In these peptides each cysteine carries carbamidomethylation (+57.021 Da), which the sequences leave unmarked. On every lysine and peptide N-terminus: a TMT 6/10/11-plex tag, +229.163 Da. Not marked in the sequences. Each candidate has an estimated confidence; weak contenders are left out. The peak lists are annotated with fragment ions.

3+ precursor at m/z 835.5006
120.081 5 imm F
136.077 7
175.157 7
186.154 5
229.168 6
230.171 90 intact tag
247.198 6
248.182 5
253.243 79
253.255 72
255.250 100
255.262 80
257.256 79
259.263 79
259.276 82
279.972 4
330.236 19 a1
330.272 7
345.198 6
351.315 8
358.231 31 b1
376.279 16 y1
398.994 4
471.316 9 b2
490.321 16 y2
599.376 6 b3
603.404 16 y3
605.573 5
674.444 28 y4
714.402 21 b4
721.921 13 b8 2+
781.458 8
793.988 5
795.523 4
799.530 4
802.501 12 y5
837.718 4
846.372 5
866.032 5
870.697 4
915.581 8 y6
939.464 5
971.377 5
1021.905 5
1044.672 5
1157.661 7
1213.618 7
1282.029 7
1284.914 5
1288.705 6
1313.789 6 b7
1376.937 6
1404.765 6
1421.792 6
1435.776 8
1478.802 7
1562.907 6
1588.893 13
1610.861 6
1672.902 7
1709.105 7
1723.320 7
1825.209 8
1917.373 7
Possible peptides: {"QIQDKLEEFIQALNK": "99%"}
Formula: C105[13C]12H193N24[15N]3O32 | Calculated monoisotopic mass: 2503.4619 Da | Intensity explained: 26% | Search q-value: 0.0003 | Source protein: Optic atrophy protein 1 (MGAL_10B091414, A0A8B6EEU1) | Neutral mass: 2503.480 Da | Stretches of unproven order: K5-E7

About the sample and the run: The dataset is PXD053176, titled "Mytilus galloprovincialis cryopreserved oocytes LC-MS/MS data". The biological material was derived from Mytilus galloprovincialis. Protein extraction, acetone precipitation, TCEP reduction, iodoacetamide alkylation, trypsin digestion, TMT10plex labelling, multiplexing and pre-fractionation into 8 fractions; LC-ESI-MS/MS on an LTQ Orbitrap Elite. Sample details: material: oocytes; multiplexed conditions: seawater control, DMSO 1.5 M, ethylene glycol 1.5 M, each cryoprotectant with flash freezing or monitored slow freezing; fraction: 8. Peptides were produced with trypsin as the protease. Acquisition instrument: LTQ Orbitrap Elite.